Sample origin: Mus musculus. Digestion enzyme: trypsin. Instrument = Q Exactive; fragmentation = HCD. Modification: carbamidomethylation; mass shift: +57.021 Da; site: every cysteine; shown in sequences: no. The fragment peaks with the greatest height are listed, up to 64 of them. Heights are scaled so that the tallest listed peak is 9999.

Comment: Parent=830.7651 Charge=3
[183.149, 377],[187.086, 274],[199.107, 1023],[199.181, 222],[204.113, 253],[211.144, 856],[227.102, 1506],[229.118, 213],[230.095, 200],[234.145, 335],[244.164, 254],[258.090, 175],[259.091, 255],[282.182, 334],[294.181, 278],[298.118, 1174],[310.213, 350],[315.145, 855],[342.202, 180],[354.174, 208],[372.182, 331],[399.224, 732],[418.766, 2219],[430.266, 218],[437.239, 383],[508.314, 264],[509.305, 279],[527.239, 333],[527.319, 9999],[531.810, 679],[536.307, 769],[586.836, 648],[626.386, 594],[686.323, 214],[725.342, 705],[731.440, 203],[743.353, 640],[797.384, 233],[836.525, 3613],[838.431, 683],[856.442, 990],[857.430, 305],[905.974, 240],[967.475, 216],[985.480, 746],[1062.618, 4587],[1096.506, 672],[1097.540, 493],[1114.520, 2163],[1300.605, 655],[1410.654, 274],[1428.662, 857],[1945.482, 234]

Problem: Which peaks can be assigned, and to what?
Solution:
234.145	y2 +SK
430.266	y4 +PV
527.319	y5 +P
626.386	y6 +V
836.525	y8 +PL
418.766	y8²⁺
1062.618	y10 +PE
531.810	y10²⁺
743.353	b5
856.442	b6 +I
985.480	b7 +E
1114.520	b8 +E
1300.605	b9 +W
1428.662	b10 +Q
509.305	y5-H2O
586.836	y11-H2O²⁺
354.174	b2-H2O
725.342	b5-H2O
838.431	b6-H2O
967.475	b7-H2O
1096.506	b8-H2O
1410.654	b10-H2O
183.149	internal PL-CO
199.107	internal PE-CO
211.144	internal PL
227.102	internal PE
259.091	internal EE
294.181	internal VPP
310.213	internal PLV
315.145	internal WQ
437.239	internal PEPL
536.307	internal PEPLV

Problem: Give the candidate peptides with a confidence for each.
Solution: EK(gg)EELIEEWQPEPLVPPVSK
Conf.: 99%